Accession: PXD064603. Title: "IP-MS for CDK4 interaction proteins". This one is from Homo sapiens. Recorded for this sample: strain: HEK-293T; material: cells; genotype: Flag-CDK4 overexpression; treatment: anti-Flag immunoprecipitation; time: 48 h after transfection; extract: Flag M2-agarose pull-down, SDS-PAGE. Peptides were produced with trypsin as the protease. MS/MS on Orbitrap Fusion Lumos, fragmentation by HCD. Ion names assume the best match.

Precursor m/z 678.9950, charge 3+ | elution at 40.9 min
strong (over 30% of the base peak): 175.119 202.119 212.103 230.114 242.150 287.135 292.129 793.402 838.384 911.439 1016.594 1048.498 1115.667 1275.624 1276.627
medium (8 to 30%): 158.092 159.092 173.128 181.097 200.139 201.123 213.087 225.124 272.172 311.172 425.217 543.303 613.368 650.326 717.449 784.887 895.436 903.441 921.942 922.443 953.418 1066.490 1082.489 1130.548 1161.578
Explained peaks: y1 +R (175.119), y5 (650.326), y7 +NF (911.439), y8 +H (1048.498), y9 +I (1161.578), y10 +N (1275.624), y13++ +PNV (793.402), y15++ +GY (903.441), b2 +[Carbamidomethyl]-TA (230.114), b3 +G (287.135), y1-NH3 (158.092), y13-NH3++ (784.887), b2-H2O (212.103), a2 (202.119), internal AGY (292.129), internal PNV (311.172), internal PNVN (425.217), immonium W (159.092), y10 iso1 (1276.627)
Match: [Carbamidomethyl]-TAGYPNVNIHNFTTSWR - 0.70; alternatively other - 0.30